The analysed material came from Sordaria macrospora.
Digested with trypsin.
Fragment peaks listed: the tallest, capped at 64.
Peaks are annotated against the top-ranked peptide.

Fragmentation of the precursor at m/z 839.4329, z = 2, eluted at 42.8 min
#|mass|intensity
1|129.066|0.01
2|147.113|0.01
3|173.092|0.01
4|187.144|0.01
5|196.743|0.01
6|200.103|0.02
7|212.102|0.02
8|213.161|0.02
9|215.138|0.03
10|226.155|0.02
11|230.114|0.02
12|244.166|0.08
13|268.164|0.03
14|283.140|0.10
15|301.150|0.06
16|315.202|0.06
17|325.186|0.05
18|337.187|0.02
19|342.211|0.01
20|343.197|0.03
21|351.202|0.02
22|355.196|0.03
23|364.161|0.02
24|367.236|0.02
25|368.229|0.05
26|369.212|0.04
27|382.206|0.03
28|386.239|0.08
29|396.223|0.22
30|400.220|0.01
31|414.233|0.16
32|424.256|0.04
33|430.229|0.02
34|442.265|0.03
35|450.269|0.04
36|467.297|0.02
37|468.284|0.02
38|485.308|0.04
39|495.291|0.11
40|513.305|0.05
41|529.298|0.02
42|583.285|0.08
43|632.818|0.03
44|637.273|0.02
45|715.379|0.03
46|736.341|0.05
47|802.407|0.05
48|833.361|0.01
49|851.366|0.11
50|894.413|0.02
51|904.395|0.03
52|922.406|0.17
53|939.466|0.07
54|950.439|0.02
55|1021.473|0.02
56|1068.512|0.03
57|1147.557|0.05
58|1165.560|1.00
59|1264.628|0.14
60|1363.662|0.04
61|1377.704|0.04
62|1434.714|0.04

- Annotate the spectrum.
  147.113 = y1 +K, 244.166 = y2 +P, 315.202 = y3 +A, 430.229 = y4 +D, 529.298 = y5 +V, 715.379 = y6 +W, 802.407 = y7 +S, 939.466 = y8 +H, 1068.512 = y9 +E, 1165.560 = y10 +P, 583.285 = y10(2+), 1264.628 = y11 +V, 632.818 = y11(2+), 1377.704 = y12 +L, 129.066 = b2 +AG, 200.103 = b3 +A, 301.150 = b4 +T, 414.233 = b5 +L, 513.305 = b6 +V, 1363.662 = b13, 226.155 = y2-H2O, 1147.557 = y10-H2O, 283.140 = b4-H2O, 396.223 = b5-H2O, 495.291 = b6-H2O, 386.239 = a5, 485.308 = a6, 173.092 = internal AT, 187.144 = internal TL-CO, 212.102 = internal GAT-H2O, 213.161 = internal LV, 215.138 = internal TL, 230.114 = internal GAT, 343.197 = internal GATL, 364.161 = internal PEH, 637.273 = internal PEHSW, 736.341 = internal PEHSWV

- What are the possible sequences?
  AGATLVPEHSWVDAPK (prob. 99%)